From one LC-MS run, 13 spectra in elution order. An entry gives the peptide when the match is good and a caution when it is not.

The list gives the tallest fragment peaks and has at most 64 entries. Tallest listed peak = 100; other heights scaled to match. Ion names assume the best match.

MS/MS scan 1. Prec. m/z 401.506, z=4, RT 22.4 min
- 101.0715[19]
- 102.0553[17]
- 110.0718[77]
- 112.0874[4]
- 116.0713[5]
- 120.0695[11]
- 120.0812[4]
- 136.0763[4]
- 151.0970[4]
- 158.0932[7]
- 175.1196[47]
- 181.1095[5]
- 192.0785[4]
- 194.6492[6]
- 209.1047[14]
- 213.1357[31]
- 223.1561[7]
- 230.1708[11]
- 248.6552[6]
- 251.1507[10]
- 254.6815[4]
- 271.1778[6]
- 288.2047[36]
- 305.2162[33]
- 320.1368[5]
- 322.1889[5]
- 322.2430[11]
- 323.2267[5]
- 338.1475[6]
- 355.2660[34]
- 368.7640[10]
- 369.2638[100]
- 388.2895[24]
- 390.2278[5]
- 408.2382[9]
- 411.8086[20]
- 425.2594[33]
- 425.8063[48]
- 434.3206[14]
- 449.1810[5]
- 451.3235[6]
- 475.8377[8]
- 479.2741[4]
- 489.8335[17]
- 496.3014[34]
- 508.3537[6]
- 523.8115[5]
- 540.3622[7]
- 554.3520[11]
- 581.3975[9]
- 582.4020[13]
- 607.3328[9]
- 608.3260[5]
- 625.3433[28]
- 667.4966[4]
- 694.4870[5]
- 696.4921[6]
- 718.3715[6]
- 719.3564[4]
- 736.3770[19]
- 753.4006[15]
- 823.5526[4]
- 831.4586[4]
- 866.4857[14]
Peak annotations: y1 = 175.1196, y2 = 288.2047, y3 = 425.2594, y3++ = 213.1357, y4 = 496.3014, y4++ = 248.6552, y5 = 625.3433, y6 = 753.4006, y7 = 866.4857, b1++ = 369.2638, b2++ = 425.8063, b3++ = 489.8335, b4++ = 554.3520, y1-NH3 = 158.0932, y2-NH3 = 271.1778, y3-NH3 = 408.2382, y4-NH3 = 479.2741, y5-H2O = 607.3328, y6-NH3 = 736.3770, int(AH-CO) = 181.1095, int(AH) = 209.1047, int(HL-CO) = 223.1561, int(HL) = 251.1507, int(EAH-H2O) = 320.1368, int(AHL) = 322.1889, int(EAH) = 338.1475, immonium Q = 101.0715, immonium E = 102.0553, immonium H = 110.0718, immonium R-NH3 = 112.0874, cleaved tag = 305.2162
Peptide call: (+304.21)-K(+304.21)LQEAHLR [secure]
Calculated mass: 1601.9863 Da
Explained intensity: 71%
Bond coverage: 7 of 7

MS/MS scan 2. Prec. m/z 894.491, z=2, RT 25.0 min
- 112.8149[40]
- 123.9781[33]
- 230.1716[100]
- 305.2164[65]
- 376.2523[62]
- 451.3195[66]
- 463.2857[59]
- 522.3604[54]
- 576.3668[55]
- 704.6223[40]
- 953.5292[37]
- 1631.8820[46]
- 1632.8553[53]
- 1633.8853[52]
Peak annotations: y1 = 451.3195, y2 = 522.3604, y6 = 953.5292, b1 = 376.2523, b2 = 463.2857, b3 = 576.3668, cleaved tag = 305.2164
Peptide call: (+304.21)-ASLGSDDSTQAK(+304.21) [secure]
Calculated mass: 1786.9558 Da
Explained intensity: 52%
Bond coverage: 6 of 11

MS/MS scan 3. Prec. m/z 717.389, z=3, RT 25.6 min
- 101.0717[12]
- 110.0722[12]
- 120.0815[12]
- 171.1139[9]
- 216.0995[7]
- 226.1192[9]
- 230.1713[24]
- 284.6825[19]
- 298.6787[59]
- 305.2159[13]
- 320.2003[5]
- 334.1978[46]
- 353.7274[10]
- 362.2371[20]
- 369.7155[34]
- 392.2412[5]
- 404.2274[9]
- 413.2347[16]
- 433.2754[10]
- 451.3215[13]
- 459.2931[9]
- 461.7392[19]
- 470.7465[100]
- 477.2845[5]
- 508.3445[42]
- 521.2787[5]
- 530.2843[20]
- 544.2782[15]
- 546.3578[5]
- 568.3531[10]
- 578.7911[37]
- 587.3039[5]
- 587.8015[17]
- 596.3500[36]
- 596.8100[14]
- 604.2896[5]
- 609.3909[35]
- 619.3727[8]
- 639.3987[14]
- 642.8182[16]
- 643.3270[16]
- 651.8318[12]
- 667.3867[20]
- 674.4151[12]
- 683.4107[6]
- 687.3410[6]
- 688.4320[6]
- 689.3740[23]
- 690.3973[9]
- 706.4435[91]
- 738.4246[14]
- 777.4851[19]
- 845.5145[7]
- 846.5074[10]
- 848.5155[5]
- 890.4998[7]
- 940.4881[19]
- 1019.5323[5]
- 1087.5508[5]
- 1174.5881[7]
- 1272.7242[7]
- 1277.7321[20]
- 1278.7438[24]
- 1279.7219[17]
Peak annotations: y1 = 451.3215, y2 = 508.3445, y3 = 609.3909, y4 = 706.4435, y4++ = 353.7274, y5 = 777.4851, y6 = 848.5155, b1 = 362.2371, b2 = 459.2931, b3 = 596.3500, b3++ = 298.6787, b4 = 667.3867, b4++ = 334.1978, b5 = 738.4246, b5++ = 369.7155, b6++ = 413.2347, b7 = 940.4881, b7++ = 470.7465, b8 = 1087.5508, b8++ = 544.2782, b9 = 1174.5881, b9++ = 587.8015, b10++ = 651.8318, b11++ = 687.3410, y4-H2O = 688.4320, b6-H2O++ = 404.2274, b7-H2O++ = 461.7392, b9-H2O++ = 578.7911, b10-H2O++ = 642.8182, a3 = 568.3531, int(SQ) = 216.0995, immonium Q = 101.0717, immonium H = 110.0722, immonium F = 120.0815, cleaved tag = 305.2159
Peptide call: (+304.21)-GPHAASDFSQAAPTGK(+304.21) [secure]
Calculated mass: 2149.1413 Da
Explained intensity: 71%
Bond coverage: 15 of 15

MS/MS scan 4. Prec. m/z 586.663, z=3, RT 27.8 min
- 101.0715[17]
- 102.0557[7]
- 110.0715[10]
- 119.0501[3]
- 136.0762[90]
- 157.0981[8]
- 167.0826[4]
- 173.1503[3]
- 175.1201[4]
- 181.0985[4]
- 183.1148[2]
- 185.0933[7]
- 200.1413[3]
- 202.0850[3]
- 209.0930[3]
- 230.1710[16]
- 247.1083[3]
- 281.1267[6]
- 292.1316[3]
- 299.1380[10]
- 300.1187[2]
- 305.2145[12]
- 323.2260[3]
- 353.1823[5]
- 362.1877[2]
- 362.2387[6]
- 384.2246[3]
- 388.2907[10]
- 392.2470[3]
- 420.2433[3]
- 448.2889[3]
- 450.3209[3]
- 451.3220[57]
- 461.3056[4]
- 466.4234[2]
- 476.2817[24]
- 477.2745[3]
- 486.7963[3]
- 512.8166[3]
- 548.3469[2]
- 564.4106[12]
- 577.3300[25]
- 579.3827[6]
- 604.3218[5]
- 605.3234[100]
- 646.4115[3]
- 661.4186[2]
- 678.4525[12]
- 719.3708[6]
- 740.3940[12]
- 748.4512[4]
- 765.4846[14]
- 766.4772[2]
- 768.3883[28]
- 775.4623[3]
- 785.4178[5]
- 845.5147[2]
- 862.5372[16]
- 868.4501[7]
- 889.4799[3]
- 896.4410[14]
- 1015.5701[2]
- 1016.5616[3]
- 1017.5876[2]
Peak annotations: y1 = 451.3220, y2 = 564.4106, y3 = 678.4525, y4 = 765.4846, y5 = 862.5372, y7++ = 577.3300, b1 = 362.2387, b2 = 476.2817, b3 = 605.3234, b4 = 768.3883, b5 = 896.4410, y3-NH3 = 661.4186, y4-NH3 = 748.4512, y5-NH3 = 845.5147, y6-H2O++ = 486.7963, a2 = 448.2889, a4 = 740.3940, a5 = 868.4501, int(PS-CO) = 157.0981, int(PS-H2O) = 167.0826, int(PS) = 185.0933, int(SN) = 202.0850, int(PSN-H2O) = 281.1267, int(YQ) = 292.1316, int(PSN) = 299.1380, immonium Q = 101.0715, immonium E = 102.0557, immonium Y = 136.0762, cleaved tag = 305.2145
Peptide call: (+304.21)-GNEYQPSNIK(+304.21) [secure]
Calculated mass: 1756.9605 Da
Explained intensity: 79%
Bond coverage: 9 of 9

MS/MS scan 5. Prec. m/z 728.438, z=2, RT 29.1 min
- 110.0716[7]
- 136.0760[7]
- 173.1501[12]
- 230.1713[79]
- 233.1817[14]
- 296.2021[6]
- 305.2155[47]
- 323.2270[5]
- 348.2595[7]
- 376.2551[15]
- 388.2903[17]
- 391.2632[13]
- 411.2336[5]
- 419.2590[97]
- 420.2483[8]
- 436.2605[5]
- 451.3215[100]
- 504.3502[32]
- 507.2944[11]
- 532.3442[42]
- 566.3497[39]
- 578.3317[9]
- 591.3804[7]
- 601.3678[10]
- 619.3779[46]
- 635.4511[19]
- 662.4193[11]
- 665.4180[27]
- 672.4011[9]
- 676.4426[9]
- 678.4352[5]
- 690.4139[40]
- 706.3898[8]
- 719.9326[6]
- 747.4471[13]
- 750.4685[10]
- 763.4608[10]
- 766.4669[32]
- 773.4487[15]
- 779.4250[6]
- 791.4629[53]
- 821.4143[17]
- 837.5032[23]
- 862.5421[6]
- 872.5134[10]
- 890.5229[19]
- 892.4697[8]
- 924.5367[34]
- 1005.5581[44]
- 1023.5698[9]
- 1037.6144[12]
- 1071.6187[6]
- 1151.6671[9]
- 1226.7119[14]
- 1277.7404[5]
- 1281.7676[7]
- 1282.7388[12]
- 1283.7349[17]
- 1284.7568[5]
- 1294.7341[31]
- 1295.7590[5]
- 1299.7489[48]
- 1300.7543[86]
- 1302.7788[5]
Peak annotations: y1 = 451.3215, y2 = 566.3497, y3 = 665.4180, y4 = 766.4669, y5 = 837.5032, y6 = 924.5367, y7 = 1037.6144, b1 = 419.2590, b2 = 532.3442, b3 = 619.3779, b4 = 690.4139, b5 = 791.4629, b6 = 890.5229, b7 = 1005.5581, b3-H2O = 601.3678, b4-H2O = 672.4011, b5-H2O = 773.4487, b6-H2O = 872.5134, a1 = 391.2632, a2 = 504.3502, a3 = 591.3804, a4 = 662.4193, parent-NH3++ = 719.9326, cleaved tag = 305.2155
Peptide call: (+304.21)-NISATVDK(+304.21) [secure]
Calculated mass: 1454.8590 Da
Explained intensity: 57%
Bond coverage: 7 of 7

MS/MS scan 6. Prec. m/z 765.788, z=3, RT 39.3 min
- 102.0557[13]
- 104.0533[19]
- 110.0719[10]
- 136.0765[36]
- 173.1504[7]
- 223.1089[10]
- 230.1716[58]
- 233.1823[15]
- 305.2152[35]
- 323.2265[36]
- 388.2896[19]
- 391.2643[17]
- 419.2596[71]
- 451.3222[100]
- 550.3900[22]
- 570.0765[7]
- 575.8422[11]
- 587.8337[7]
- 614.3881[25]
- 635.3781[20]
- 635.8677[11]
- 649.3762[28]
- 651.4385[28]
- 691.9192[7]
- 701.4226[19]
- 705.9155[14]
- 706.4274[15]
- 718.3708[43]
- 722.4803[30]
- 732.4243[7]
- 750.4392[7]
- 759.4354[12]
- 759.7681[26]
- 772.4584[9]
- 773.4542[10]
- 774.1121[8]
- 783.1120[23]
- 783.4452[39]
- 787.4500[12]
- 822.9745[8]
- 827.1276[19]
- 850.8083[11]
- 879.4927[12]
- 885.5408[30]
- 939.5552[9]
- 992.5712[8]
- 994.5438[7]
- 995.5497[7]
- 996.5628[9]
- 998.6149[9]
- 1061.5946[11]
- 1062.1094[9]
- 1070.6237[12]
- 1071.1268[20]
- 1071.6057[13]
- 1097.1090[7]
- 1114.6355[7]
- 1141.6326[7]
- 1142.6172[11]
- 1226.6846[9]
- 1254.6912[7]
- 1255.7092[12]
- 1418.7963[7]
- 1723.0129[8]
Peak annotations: y1 = 451.3222, y2 = 550.3900, y3 = 651.4385, y4 = 722.4803, y5 = 885.5408, b1 = 419.2596, b4 = 718.3708, b5++ = 575.8422, b6++ = 649.3762, b7++ = 705.9155, b8++ = 787.4500, b9++ = 822.9745, a1 = 391.2643, int(PSDK(+304.21)) = 732.4243, int(PSDK(+304.21)F) = 879.4927, int(PSDK(+304.21)FI) = 992.5712, immonium Y = 136.0765, cleaved tag = 305.2152
Peptide call: (+304.21)-NPSDK(+304.21)FIYATVK(+304.21) [probable]
Calculated mass: 2294.3456 Da
Explained intensity: 44%
Bond coverage: 9 of 11

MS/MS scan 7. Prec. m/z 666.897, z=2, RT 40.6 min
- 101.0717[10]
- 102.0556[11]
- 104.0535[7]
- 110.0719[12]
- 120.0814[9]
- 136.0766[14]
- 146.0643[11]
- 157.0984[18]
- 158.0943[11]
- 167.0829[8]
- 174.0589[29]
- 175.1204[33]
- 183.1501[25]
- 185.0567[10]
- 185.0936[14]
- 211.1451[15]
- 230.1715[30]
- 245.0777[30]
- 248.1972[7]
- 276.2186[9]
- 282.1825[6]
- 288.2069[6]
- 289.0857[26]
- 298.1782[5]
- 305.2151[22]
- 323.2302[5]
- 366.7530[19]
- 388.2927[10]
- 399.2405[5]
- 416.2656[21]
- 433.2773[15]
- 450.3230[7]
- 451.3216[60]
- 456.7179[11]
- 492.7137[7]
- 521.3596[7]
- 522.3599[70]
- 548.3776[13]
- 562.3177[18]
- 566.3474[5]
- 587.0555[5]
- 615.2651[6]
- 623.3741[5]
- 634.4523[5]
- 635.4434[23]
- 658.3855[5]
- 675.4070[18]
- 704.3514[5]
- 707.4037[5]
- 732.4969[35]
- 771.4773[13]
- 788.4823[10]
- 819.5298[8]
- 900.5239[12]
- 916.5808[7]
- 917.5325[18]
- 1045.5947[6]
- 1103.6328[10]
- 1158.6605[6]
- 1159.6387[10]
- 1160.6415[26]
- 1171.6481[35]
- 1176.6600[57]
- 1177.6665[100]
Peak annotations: y1 = 175.1204, y2 = 288.2069, y3 = 416.2656, y5 = 658.3855, y6 = 771.4773, y7 = 900.5239, b1 = 433.2773, b2 = 562.3177, b3 = 675.4070, b4 = 788.4823, b5 = 917.5325, b6 = 1045.5947, y1-NH3 = 158.0943, y3-NH3 = 399.2405, immonium Q = 101.0717, immonium E = 102.0556, cleaved tag = 305.2151
Peptide call: (+304.21)-QELLEQLR [secure]
Calculated mass: 1331.7734 Da
Explained intensity: 22%
Bond coverage: 7 of 7

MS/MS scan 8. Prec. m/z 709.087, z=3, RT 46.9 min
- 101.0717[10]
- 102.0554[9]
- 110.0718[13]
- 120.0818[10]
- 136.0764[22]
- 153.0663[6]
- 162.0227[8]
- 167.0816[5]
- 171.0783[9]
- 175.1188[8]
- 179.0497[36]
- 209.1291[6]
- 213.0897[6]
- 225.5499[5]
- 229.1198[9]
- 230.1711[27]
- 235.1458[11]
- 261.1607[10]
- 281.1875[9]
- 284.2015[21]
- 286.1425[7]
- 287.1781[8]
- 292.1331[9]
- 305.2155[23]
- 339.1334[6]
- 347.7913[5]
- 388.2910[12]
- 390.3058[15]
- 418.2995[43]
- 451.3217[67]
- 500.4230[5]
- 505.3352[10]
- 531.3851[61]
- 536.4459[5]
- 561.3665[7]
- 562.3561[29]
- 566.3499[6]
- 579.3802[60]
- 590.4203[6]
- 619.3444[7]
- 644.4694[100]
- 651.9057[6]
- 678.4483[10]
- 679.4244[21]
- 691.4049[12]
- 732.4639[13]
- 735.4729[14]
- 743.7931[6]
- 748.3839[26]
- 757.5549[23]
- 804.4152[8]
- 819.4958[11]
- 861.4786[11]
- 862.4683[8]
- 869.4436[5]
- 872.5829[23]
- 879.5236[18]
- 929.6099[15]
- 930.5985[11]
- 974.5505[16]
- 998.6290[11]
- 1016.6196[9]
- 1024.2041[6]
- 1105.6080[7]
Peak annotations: y1 = 451.3217, y2 = 579.3802, y3 = 678.4483, y4 = 735.4729, y6 = 879.5236, b1 = 418.2995, b2 = 531.3851, b3 = 644.4694, b4 = 757.5549, b5 = 872.5829, b6 = 929.6099, y2-H2O = 561.3665, y2-NH3 = 562.3561, b7-H2O = 998.6290, a1 = 390.3058, int(LD) = 229.1198, int(LDG) = 286.1425, immonium Q = 101.0717, immonium E = 102.0554, cleaved tag = 305.2155
Peptide call: (+304.21)-ILLLDGSTEGSGVQK(+304.21) [secure]
Calculated mass: 2124.2287 Da
Explained intensity: 54%
Bond coverage: 11 of 14

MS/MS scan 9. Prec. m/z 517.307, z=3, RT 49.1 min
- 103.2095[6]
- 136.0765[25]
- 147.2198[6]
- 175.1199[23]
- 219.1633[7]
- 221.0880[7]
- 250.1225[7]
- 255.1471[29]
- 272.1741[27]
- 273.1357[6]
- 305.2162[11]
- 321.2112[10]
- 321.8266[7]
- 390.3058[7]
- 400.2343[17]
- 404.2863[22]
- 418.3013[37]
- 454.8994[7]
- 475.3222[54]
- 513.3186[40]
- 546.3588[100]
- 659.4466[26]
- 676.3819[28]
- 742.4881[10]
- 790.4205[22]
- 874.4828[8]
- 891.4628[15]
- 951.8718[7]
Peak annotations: y1 = 175.1199, y2 = 272.1741, y3 = 400.2343, y4 = 513.3186, y5 = 676.3819, y6 = 790.4205, y7 = 891.4628, b1 = 418.3013, b2 = 475.3222, b3 = 546.3588, b4 = 659.4466, y2-NH3 = 255.1471, b5-H2O = 742.4881, a1 = 390.3058, immonium Y = 136.0765, cleaved tag = 305.2162
Peptide call: (+304.21)-LGALTNYLQPR [secure]
Calculated mass: 1548.8949 Da
Explained intensity: 82%
Bond coverage: 10 of 10

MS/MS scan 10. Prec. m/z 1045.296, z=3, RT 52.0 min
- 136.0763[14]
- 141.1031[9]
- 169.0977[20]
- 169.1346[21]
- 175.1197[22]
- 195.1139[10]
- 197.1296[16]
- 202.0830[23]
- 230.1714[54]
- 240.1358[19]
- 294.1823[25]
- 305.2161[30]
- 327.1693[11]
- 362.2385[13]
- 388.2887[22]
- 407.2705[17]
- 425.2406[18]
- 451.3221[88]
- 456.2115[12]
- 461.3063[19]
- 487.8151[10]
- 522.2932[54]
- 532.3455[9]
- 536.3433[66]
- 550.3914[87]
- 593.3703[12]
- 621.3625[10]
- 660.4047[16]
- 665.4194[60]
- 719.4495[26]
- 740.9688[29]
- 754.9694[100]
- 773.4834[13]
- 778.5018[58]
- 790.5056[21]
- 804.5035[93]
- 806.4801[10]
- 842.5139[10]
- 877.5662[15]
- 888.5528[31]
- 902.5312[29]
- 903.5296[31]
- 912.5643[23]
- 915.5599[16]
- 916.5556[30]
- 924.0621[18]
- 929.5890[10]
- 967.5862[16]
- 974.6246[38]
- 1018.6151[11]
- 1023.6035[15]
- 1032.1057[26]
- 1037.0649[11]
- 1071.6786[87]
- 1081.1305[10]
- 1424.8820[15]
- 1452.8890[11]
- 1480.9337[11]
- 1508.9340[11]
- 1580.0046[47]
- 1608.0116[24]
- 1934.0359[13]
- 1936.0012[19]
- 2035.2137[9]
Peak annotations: y1 = 451.3221, y2 = 550.3914, y3 = 665.4194, y4 = 778.5018, y5 = 877.5662, y6 = 974.6246, y6++ = 487.8151, y7 = 1071.6786, y7++ = 536.3433, b1 = 362.2385, b2 = 461.3063, b3 = 532.3455, b5 = 660.4047, b6 = 773.4834, b7 = 929.5890, b12++ = 719.4495, b13 = 1508.9340, b13++ = 754.9694, b14 = 1608.0116, b14++ = 804.5035, b16++ = 888.5528, b17++ = 924.0621, b18++ = 967.5862, b19++ = 1032.1057, b7-NH3 = 912.5643, b17-NH3++ = 915.5599, a13 = 1480.9337, a14 = 1580.0046, int(PA-CO) = 141.1031, int(PA) = 169.0977, int(VP-CO) = 169.1346, int(PP) = 195.1139, int(VP) = 197.1296, int(PAA) = 240.1358, int(PPV) = 294.1823, int(PAAS) = 327.1693, int(PPVL) = 407.2705, int(PVLD) = 425.2406, int(PAASE) = 456.2115, int(PPVLD) = 522.2932, int(PPVLDV) = 621.3625, cleaved tag = 305.2161
Peptide call: (+304.21)-GVAGALRPLLQGAVPAASEPPVLDVK(+304.21) [secure]
Calculated mass: 3132.8520 Da
Explained intensity: 75%
Bond coverage: 19 of 25

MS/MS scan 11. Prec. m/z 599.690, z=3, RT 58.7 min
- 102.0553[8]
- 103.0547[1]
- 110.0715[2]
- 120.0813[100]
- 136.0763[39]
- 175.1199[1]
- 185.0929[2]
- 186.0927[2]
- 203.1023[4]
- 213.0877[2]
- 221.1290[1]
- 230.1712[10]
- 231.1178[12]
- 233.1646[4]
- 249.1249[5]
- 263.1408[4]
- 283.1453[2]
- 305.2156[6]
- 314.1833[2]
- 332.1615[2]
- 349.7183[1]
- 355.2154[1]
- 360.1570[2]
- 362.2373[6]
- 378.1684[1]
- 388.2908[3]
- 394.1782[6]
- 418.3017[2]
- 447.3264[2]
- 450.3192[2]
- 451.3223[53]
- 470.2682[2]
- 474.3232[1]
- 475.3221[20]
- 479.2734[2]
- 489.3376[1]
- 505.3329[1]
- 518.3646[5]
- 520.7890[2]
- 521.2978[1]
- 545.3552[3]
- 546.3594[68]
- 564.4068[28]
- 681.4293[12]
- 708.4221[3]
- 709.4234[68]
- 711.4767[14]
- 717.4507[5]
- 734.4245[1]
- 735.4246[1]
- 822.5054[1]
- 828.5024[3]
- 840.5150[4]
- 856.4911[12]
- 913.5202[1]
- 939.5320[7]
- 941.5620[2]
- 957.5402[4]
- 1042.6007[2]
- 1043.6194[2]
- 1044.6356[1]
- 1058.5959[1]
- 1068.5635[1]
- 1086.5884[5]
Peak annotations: y1 = 451.3223, y2 = 564.4068, y3 = 711.4767, y4 = 840.5150, y5 = 941.5620, b1 = 362.2373, b2 = 475.3221, b3 = 546.3594, b4 = 709.4234, b5 = 856.4911, b6 = 957.5402, b7 = 1086.5884, y4-H2O = 822.5054, b6-H2O = 939.5320, b7-H2O = 1068.5635, a2 = 447.3264, a3 = 518.3646, a4 = 681.4293, a5 = 828.5024, a7 = 1058.5959, int(FT-CO) = 221.1290, int(FT) = 249.1249, int(FTE-H2O) = 360.1570, int(FTE) = 378.1684, immonium E = 102.0553, immonium F = 120.0813, immonium Y = 136.0763, cleaved tag = 305.2156
Peptide call: (+304.21)-GLAYFTEFLK(+304.21) [secure]
Calculated mass: 1796.0370 Da
Explained intensity: 84%
Bond coverage: 9 of 9

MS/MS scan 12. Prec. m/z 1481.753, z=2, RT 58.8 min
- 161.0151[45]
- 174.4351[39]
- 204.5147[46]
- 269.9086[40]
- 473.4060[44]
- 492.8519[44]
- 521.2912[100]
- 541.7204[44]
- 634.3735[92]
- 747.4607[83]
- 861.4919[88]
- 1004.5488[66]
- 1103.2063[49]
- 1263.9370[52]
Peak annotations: y10 = 1004.5488, b2 = 521.2912, b3 = 634.3735, b4 = 747.4607, b5 = 861.4919
Peptide call: (+304.21)-TDLLNPEEAEDQLADIASVGSPFAR [uncertain]

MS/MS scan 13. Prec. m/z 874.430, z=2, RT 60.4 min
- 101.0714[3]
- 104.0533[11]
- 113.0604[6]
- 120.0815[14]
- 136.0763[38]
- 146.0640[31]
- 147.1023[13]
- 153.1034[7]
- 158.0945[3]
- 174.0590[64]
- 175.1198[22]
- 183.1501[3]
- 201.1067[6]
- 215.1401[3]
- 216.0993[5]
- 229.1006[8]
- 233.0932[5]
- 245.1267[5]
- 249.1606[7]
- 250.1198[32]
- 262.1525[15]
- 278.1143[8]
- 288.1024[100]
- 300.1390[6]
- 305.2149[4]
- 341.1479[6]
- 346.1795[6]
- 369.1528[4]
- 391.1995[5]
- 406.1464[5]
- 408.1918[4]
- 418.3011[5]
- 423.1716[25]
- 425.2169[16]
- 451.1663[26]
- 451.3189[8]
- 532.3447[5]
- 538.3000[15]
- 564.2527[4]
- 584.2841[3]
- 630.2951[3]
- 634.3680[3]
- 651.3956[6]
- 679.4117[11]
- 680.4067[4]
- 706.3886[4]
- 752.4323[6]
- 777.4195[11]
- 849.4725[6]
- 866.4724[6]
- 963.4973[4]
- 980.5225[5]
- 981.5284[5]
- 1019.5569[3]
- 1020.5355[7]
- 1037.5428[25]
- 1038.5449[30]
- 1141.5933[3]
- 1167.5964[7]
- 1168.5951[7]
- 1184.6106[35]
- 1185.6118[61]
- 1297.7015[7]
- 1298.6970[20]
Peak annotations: y1 = 175.1198, y2 = 262.1525, y3 = 425.2169, y4 = 538.3000, y6 = 752.4323, y7 = 866.4724, y8 = 980.5225, y9 = 1037.5428, y10 = 1184.6106, y11 = 1297.7015, b1 = 174.0590, b2 = 288.1024, b3 = 451.1663, b4 = 564.2527, y1-NH3 = 158.0945, y2-NH3 = 245.1267, y3-NH3 = 408.1918, y8-NH3 = 963.4973, a1 = 146.0640, a3 = 423.1716, int(TL) = 215.1401, int(NT) = 216.0993, int(NY-CO) = 250.1198, int(NY) = 278.1143, int(NYI) = 391.1995, immonium M = 104.0533, immonium F = 120.0815, immonium Y = 136.0763, y8 isotope = 981.5284, y9 isotope = 1038.5449
Peptide call: (+42.01)-MNYIFGNNTLLYSR [secure]
Calculated mass: 1746.8399 Da
Explained intensity: 68%
Bond coverage: 12 of 13

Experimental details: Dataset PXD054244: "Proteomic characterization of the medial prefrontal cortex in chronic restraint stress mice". The sample is from Mus musculus. Sample conditions: material: medial prefrontal cortex. Digested with trypsin. Acquisition was done on Orbitrap Fusion Lumos.